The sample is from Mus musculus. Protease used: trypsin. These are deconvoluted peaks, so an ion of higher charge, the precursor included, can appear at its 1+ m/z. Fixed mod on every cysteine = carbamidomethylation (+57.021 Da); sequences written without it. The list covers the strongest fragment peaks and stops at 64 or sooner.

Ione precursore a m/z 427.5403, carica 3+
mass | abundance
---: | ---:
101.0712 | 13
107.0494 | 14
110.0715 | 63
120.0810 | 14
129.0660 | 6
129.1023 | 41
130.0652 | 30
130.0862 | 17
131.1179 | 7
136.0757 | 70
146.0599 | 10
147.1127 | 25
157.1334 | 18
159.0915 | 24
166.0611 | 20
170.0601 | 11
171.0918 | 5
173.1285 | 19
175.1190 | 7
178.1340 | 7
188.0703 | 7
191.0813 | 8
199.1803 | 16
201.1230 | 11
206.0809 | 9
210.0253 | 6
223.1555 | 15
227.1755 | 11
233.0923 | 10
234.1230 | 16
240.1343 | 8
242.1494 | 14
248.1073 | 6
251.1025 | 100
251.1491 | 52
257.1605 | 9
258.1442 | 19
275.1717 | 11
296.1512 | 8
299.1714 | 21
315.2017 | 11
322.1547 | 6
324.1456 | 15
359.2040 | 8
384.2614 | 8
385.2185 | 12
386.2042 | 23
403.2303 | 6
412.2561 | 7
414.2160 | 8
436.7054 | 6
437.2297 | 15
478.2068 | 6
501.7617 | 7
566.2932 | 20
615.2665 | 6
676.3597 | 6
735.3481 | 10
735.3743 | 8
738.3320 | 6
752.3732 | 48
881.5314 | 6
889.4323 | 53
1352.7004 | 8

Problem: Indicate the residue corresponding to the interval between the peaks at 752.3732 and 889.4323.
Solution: The distance between the peaks is 137.0591, which fits the residue mass of histidine (H), 137.0589.

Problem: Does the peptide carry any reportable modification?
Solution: No, there is none to report.

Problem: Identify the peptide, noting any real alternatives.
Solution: DYLHWYQQK
Estimated confidence: 0.99
Alternatives: none found

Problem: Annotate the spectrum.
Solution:
imm Q: 101.0712
imm H: 110.0715
y_1-18: 129.1023
y_1-17: 130.0862
imm Y: 136.0757
y_1: 147.1127
imm W: 159.0915
int(LH-28): 223.1555
a_2: 251.1025
int(LH): 251.1491
y_2-18: 257.1605
y_2-17: 258.1442
y_2: 275.1717
int(HW-28): 296.1512
int(HW): 324.1456
y_3-18: 385.2185
y_3-17: 386.2042
y_3: 403.2303
int(YLH): 414.2160
y_6-17^2+: 436.7054
int(LHW): 437.2297
int(WYQ): 478.2068
y_7^2+: 501.7617
y_4: 566.2932
int(HWYQ): 615.2665
y_5-17: 735.3481
y_5: 752.3732
y_6: 889.4323

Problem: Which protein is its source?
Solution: B2 12-1 anti-human butyrylcholinesterase (BChE) light chain variable region (A0A0M4KPD8), residues 31 to 39 (other genes whose proteins hold it: 1).

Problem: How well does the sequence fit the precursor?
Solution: +0.4 ppm, based on a calculated m/z of 427.5401.

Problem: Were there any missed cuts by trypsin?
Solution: There are none.

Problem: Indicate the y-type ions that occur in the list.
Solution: y1, y2, y3, y4, y5, y6 and y7.